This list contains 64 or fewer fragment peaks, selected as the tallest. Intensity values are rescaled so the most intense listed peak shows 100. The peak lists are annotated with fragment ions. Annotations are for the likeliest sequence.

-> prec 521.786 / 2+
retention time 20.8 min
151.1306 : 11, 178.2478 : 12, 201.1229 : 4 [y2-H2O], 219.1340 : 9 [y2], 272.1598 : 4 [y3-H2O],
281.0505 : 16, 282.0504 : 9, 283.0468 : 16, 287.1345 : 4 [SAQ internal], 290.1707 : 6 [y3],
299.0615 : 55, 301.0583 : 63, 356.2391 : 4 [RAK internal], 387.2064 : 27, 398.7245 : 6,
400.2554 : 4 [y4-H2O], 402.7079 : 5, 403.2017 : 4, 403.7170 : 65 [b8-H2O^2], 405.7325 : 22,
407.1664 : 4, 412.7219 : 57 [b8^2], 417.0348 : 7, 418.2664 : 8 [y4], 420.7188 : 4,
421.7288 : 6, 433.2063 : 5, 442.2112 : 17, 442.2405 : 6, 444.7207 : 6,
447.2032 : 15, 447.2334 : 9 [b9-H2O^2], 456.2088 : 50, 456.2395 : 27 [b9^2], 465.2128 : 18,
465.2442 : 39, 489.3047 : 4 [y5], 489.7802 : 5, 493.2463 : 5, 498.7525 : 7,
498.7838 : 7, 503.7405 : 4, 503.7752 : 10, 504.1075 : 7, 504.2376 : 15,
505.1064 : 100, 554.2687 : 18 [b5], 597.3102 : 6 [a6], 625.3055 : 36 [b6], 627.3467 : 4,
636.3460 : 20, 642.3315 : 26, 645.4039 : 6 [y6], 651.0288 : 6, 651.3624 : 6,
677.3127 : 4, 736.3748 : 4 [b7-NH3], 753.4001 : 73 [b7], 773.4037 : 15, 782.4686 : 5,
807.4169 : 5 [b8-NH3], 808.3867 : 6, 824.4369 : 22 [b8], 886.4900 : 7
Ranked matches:
1. (-17.03)-QSAQRAKASL (99%)
Mods: cyclisation to pyroglutamate on the N-terminus | Theoretical neutral mass: 1041.5567 Da | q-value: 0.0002 | Taxon: Homo sapiens | Precursor neutral mass: 1041.557 Da

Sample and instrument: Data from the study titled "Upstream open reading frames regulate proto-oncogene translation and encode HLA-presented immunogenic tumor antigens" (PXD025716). Sample from Homo sapiens. There was no protease digestion in this experiment. The fragments were produced by CID.